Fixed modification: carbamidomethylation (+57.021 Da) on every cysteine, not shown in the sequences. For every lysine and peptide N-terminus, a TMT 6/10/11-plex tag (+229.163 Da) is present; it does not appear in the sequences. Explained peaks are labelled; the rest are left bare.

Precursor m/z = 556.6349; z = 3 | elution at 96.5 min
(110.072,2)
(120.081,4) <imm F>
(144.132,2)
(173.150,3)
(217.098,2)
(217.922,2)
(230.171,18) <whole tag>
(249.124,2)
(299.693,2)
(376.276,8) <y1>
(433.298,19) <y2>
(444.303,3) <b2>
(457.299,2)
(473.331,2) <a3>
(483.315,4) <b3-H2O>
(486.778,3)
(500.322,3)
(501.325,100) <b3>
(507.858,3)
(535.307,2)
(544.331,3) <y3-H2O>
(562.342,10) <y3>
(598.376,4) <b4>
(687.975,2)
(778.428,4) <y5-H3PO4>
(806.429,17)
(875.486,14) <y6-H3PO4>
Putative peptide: LTGPPPS[+79.9663]FEGK [confident, 99%]
Modified residues: phosphorylation on S7 | Intensity explained: 80% | Cleavages seen: 6 of 10 | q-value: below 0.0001 | Protein: Uracil nucleotide/cysteinyl leukotriene receptor (Gpr17, Q6NS65) | Location: 317-327 | Order taken from the database: L1-T2, P5-F8

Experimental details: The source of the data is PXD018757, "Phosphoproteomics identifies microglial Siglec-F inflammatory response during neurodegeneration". Sample from Mus musculus. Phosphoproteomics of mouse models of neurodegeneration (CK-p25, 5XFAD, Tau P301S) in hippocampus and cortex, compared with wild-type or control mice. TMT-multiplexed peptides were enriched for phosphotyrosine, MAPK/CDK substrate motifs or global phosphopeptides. Experimental condition: method: TMT labelled, phosphopeptide enrichment, LC-MS/MS. Protein digestion was performed with trypsin. Method used for fragmentation: HCD.